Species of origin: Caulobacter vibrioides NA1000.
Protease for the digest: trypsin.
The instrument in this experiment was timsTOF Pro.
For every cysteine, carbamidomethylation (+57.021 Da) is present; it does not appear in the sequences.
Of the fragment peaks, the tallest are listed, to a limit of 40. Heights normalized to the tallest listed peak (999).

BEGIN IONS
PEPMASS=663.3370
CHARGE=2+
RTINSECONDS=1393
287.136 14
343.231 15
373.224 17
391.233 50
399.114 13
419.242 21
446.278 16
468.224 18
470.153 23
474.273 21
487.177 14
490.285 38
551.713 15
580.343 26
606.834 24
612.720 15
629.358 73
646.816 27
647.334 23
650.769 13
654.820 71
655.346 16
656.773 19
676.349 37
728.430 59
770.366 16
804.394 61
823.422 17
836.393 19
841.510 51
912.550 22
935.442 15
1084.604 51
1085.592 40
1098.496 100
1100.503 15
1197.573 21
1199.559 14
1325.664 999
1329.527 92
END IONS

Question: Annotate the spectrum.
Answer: 373.224 (b3-H2O), 391.233 (b3), 419.242 (y3), 468.224 (y8++), 490.285 (y4), 654.820 (parent-NH3++), 676.349 (y6), 804.394 (y7), 836.393 (b7), 935.442 (y8), 1098.496 (y9), 1197.573 (y10), 1325.664 (parent)

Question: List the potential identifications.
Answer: KVYMQADAPFR
Conf.: 99%

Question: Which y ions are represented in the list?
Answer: y3, y4, y6, y7, y8, y9 and y10.

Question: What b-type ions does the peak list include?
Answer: b3 and b7.